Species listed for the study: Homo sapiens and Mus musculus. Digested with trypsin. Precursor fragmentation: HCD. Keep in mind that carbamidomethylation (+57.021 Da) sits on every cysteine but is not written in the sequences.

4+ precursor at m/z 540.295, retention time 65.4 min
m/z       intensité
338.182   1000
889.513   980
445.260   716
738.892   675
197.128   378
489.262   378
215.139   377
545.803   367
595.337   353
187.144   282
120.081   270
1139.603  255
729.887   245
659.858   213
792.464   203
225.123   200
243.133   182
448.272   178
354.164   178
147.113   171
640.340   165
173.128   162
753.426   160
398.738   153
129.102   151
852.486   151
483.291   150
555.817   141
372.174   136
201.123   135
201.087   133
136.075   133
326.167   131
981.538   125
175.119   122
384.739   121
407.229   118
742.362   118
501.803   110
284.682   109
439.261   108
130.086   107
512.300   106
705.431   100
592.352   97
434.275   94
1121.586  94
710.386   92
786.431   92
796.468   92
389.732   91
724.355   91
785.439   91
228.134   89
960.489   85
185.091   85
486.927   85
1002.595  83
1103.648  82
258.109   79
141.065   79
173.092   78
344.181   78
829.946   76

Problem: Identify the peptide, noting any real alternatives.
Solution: ELELQEAELTLPSLGKPYK (prob. 0.99)

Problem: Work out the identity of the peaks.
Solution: 147.113 is y1 | 407.229 is y3 | 592.352 is y5 | 705.431 is y6 | 792.464 is y7 | 889.513 is y8 | 445.260 is y8++ | 1002.595 is y9 | 501.803 is y9++ | 1103.648 is y10 | 243.133 is b2 | 372.174 is b3 | 742.362 is b6 | 129.102 is y1-H2O | 130.086 is y1-NH3 | 225.123 is b2-H2O | 354.164 is b3-H2O | 724.355 is b6-H2O | 215.139 is a2 | 344.181 is a3 | 483.291 is internal PSLGK | 136.075 is Y immonium

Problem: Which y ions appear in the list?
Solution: y1, y3, y5, y6, y7, y8, y9 and y10.

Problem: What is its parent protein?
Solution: Excitatory amino acid transporter 4 (SLC1A6, P48664, Homo sapiens), residues 526 to 544 (not unique: other genes encoding it, 1).

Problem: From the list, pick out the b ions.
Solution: b2, b3 and b6.